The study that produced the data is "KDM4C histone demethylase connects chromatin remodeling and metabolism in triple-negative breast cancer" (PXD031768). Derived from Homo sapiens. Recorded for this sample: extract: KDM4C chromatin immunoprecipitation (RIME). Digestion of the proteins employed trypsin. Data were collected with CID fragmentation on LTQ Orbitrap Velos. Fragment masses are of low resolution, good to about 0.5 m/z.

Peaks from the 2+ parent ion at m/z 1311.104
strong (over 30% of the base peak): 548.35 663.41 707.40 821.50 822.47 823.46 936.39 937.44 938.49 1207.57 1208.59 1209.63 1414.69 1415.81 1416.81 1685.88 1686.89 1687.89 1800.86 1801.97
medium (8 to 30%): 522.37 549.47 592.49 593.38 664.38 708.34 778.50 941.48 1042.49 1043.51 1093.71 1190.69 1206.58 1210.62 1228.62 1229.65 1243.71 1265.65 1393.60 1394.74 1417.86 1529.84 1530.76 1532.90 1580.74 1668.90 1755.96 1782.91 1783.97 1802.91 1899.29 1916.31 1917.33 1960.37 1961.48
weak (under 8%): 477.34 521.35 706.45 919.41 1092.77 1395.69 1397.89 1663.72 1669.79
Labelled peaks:
477.34	y2
548.35	y3
663.41	y4
778.50	y5
941.48	y6
1042.49	y7
1228.62	y8
1414.69	y10
1529.84	y11
1685.88	y13
1800.86	y14
521.35	b2
592.49	b3
706.45	b4
821.50	b5
936.39	b6
1207.57	b9
1393.60	b11
1782.91	y14-18
919.41	b6-17
1663.72	b13-17
549.47	y3 13C
664.38	y4 13C
1043.51	y7 13C
1229.65	y8 13C
1394.74	b11 13C
1530.76	y11 13C
1686.89	y13 13C
1801.97	y14 13C
Peptide candidates:
#1 (tmt)-QYANDN(deam)GVDGEWTYDDATK(tmt)	0.95
Formula: C108[13C]8H167N25[15N]2O42; Matched intensity: 45%; Protein match: Immunoglobulin G-binding protein G (spg, P06654); Protein positions: 258-276; Residues the ladder does not order: Q1-Y2, G7-V8, G10-E11, T18-K19